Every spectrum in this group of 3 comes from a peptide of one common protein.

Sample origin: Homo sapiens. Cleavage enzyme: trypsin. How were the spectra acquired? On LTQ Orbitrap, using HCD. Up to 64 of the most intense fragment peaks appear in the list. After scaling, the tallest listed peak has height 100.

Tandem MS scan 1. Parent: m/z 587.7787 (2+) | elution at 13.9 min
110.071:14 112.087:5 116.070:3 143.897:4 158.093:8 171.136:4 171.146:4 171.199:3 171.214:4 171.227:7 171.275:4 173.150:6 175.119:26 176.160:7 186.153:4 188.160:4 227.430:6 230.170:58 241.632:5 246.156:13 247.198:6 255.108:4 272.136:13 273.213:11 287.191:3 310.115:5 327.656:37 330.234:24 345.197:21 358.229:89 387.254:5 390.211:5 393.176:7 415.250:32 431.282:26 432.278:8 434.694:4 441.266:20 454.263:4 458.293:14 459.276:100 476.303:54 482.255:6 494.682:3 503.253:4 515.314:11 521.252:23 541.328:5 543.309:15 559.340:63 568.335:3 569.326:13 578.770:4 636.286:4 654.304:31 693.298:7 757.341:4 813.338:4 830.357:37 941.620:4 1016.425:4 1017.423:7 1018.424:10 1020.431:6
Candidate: (+229.16)-DHGDMTNR
Probability: 99%
Competing matches: n/a
Interpreted peaks: 110.071 [H immonium]; 112.087 [R-NH3 immonium]; 158.093 [y1-NH3]; 175.119 [y1]; 230.170 [whole tag]; 272.136 [y2-NH3]; 310.115 [internal HGD]; 327.656 [b4 2+]; 345.197 [b1]; 390.211 [y3]; 393.176 [b5 2+]; 434.694 [b6-H2O 2+]; 454.263 [a2]; 482.255 [b2]; 521.252 [y4]; 578.770 [prec-H2O 2+]; 654.304 [b4]; 693.298 [y6]; 813.338 [y7-NH3]; 830.357 [y7]

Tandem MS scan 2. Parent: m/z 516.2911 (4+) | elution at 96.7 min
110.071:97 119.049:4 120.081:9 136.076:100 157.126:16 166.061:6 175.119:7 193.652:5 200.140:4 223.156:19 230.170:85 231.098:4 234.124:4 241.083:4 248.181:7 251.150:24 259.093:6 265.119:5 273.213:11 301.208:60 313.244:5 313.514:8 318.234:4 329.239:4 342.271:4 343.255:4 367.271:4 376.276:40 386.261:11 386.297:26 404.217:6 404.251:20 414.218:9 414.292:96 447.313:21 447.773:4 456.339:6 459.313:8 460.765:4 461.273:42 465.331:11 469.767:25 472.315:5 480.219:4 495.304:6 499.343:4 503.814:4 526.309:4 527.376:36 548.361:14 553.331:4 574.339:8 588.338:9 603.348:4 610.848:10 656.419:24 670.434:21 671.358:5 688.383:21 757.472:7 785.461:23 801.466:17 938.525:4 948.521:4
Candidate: (+229.16)-LIVDHNIADYMTAK(+229.16)
Probability: 99%
Competing matches: n/a
Interpreted peaks: 110.071 [H immonium]; 136.076 [Y immonium]; 230.170 [whole tag]; 343.255 [b1]; 376.276 [y1]; 404.251 [b5 2+]; 447.313 [y2]; 456.339 [b2]; 461.273 [b6 2+]; 480.219 [internal DHNI]; 548.361 [y3]; 553.331 [b8 2+]; 610.848 [b9 2+]; 670.434 [b4]

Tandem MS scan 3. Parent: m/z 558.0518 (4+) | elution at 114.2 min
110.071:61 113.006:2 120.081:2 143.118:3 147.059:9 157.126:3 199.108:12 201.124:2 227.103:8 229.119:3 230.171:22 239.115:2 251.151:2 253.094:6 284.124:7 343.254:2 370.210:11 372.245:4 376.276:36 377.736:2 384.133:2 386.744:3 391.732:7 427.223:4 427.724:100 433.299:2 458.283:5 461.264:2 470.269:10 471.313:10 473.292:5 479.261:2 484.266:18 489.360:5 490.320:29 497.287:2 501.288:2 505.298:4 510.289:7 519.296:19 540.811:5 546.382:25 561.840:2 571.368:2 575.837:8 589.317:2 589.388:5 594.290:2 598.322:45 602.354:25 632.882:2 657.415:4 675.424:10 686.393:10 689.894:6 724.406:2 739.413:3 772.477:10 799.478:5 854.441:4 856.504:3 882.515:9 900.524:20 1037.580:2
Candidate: (+229.16)-AAVMHDILDMMPEGIK(+229.16)
Probability: 99%
Competing matches: n/a
Interpreted peaks: 110.071 [H immonium]; 199.108 [internal PE-CO]; 201.124 [internal DI-CO]; 227.103 [internal PE]; 229.119 [internal DI]; 230.171 [whole tag]; 253.094 [internal HD]; 284.124 [internal PEG]; 370.210 [b5 2+]; 372.245 [b2]; 376.276 [y1]; 377.736 [y5-H2O 2+]; 384.133 [internal MHD]; 386.744 [y5 2+]; 427.724 [b6 2+]; 471.313 [b3]; 479.261 [internal HDIL]; 484.266 [b7 2+]; 489.360 [y2]; 540.811 [b8 2+]; 546.382 [y3]; 589.317 [b9-H2O 2+]; 598.322 [b9 2+]; 602.354 [b4]; 657.415 [y4-H2O]; 675.424 [y4]; 739.413 [b5]; 772.477 [y5]; 854.441 [b6]

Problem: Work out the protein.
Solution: Pre-mRNA-processing-splicing factor 8 (PRPF8, Q6P2Q9).